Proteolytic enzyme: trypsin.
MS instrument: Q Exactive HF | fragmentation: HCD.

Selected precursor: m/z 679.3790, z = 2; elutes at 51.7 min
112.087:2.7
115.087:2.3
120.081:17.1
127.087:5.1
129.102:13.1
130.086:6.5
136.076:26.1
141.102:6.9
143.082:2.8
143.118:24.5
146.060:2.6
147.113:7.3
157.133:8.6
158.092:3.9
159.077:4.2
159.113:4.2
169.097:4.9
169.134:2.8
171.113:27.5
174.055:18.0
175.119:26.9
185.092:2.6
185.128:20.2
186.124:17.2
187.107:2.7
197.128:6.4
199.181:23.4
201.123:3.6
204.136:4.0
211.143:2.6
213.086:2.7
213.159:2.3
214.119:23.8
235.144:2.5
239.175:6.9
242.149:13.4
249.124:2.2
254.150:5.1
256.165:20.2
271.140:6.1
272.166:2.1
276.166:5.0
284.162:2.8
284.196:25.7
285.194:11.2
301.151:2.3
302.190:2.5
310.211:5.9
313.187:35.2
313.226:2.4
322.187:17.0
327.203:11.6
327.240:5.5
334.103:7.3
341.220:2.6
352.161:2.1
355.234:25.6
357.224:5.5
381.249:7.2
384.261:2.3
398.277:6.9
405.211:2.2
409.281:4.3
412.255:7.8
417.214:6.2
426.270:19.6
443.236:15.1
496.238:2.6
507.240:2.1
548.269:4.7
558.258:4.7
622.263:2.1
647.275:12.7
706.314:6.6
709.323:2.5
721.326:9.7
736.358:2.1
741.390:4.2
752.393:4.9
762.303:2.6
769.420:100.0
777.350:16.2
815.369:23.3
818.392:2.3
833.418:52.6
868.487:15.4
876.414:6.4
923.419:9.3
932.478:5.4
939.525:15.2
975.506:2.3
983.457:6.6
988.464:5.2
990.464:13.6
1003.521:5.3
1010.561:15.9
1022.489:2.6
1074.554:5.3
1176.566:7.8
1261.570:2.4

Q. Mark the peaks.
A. 769.42 [y7-CH4SO], 833.42 [y7], 171.11 [b2], 175.12 [y1], 284.20 [b3], 355.23 [b4], 143.12 [a2], 256.17 [int. IAA], 426.27 [b5], 1010.56 [y10-CH4SO], 868.49 [y8-CH4SO], 939.53 [y9-CH4SO], 242.15 [int. AAV], 398.28 [a5], 417.21 [y7(2+)], 357.22 [y3-CH4SO], 327.24 [a4], 932.48 [y8], 1003.52 [y9], 1074.55 [y10], 158.09 [y1-NH3], 284.16 [int. VPS], 112.09 [imm R-NH3], 736.36 [y6]

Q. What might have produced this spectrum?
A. AVIAAVPSVEM(ox)VR, probability 0.99

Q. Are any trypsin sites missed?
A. No.

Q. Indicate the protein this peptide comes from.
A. glutamate-1-semialdehyde 2,1-aminomutase (PTTT1_LOCUS9835, A0A8J9S1V9), residues 85 to 97.

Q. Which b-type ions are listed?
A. b2, b3, b4 and b5.